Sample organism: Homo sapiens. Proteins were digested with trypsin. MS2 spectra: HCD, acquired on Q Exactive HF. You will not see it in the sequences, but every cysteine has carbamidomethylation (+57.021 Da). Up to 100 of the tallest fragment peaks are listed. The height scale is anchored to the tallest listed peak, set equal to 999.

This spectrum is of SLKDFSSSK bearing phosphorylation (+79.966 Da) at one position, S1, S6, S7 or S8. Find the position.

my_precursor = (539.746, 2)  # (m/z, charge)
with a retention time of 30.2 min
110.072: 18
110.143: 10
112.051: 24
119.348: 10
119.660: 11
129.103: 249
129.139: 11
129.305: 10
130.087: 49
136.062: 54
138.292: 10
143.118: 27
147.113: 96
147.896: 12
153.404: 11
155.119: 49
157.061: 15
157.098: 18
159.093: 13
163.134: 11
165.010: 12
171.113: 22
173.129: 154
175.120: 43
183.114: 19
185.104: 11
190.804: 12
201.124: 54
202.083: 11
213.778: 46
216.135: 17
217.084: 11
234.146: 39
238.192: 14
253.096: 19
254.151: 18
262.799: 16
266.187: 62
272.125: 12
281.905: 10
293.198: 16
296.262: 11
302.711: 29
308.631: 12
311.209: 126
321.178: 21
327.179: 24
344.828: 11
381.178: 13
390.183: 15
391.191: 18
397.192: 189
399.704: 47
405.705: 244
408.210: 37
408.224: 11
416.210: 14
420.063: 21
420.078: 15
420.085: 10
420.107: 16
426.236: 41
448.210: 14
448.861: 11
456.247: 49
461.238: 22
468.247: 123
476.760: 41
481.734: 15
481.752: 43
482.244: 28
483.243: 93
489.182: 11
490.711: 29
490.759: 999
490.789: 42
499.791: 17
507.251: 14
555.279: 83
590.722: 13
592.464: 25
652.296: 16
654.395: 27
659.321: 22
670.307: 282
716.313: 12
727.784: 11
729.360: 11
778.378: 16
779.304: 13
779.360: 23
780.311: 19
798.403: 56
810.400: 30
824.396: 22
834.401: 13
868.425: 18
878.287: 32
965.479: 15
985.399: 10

S1 is the modified position, so the peptide reads S[+79.9663]LKDFSSSK. What is seen for y_5 at 555.279, y_6 at 670.307 and y_7 at 798.403 fits S1 and does not fit S6. y_5 at 555.279, y_6 at 670.307 and y_7 at 798.403: consistent with S1, not with S7. ion(s): y_5 at 555.279, y_6 at 670.307 and y_7 at 798.403 | fits: S1 | does not fit: S8.

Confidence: confident
Identified fragments:
129.10: y_1-H2O
130.09: y_1-NH3
147.11: y_1
183.11: b_2-H3PO4
216.14: y_2-H2O
234.15: y_2
253.10: a_2
311.21: b_3-H3PO4
321.18: y_3
391.19: y_7-NH3^2
399.70: y_7^2
408.21: y_4
426.24: b_4-H3PO4
456.25: y_8^2
490.76: parent-H3PO4^2
555.28: y_5
652.30: y_6-H2O
670.31: y_6
798.40: y_7
834.40: b_8-H3PO4